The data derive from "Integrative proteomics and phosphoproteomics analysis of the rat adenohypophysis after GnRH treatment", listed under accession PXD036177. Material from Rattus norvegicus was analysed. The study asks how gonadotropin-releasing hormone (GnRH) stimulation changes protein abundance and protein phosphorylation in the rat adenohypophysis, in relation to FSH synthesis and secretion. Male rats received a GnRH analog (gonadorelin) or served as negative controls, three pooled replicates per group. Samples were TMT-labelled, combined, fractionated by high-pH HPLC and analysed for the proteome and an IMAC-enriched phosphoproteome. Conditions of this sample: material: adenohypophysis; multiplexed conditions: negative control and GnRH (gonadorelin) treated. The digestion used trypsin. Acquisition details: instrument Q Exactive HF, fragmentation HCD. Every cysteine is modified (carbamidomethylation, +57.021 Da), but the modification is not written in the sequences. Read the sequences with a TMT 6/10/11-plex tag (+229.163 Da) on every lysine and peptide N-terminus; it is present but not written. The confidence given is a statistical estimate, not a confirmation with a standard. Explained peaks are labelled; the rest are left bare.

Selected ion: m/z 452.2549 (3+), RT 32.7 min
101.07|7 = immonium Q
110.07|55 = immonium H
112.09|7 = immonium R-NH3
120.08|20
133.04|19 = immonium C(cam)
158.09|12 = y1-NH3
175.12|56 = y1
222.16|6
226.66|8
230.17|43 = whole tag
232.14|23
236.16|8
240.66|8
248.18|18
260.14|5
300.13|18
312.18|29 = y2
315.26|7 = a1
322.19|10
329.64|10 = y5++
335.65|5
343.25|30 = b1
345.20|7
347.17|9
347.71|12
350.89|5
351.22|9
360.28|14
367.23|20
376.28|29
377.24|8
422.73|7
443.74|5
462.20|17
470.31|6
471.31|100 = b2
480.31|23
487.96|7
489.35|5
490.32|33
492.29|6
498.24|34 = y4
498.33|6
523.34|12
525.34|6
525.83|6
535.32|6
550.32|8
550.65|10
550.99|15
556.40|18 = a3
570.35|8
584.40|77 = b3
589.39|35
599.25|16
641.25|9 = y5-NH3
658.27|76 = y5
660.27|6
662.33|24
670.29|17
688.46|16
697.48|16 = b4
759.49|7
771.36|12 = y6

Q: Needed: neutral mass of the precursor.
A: 1353.743 Da, calculated as (m/z − 1.00728) × 3.

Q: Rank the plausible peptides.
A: LQLLCGEHR
Match probability: 0.99
Further peaks fit a co-eluting peptide: FLVVAHDDGR [z=3] - 232.14 (y2), 347.17 (y3), 462.20 (y4), 490.32 (b2), 589.39 (b3), 599.25 (y5), 670.29 (y6), 688.46 (b4), 759.49 (b5)